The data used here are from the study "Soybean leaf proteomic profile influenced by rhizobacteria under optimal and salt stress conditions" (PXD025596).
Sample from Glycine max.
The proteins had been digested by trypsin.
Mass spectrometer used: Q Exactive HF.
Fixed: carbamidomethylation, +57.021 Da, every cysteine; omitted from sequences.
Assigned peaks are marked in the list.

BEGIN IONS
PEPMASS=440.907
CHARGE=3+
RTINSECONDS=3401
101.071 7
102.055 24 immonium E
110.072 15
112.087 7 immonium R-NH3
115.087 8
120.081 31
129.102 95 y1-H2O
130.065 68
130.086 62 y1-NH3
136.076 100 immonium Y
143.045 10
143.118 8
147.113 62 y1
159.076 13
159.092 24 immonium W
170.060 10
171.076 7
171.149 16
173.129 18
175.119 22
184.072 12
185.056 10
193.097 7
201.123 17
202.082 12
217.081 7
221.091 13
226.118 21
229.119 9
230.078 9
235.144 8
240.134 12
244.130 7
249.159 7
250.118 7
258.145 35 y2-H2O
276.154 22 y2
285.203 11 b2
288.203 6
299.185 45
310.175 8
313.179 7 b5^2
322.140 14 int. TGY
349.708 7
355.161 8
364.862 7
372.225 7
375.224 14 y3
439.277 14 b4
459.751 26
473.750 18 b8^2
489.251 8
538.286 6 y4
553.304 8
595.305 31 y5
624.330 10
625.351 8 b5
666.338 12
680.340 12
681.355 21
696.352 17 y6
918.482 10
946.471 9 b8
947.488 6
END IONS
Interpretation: RKPGWTGYVEK
Estimated confidence: very strong, 99%
Not ruled out: none
Formula: C61H93N17O16
Matched intensity: 50%
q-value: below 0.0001
Precursor neutral mass: 1319.699 Da
Order not fixed by the main ion series: R1-K2, P3-G4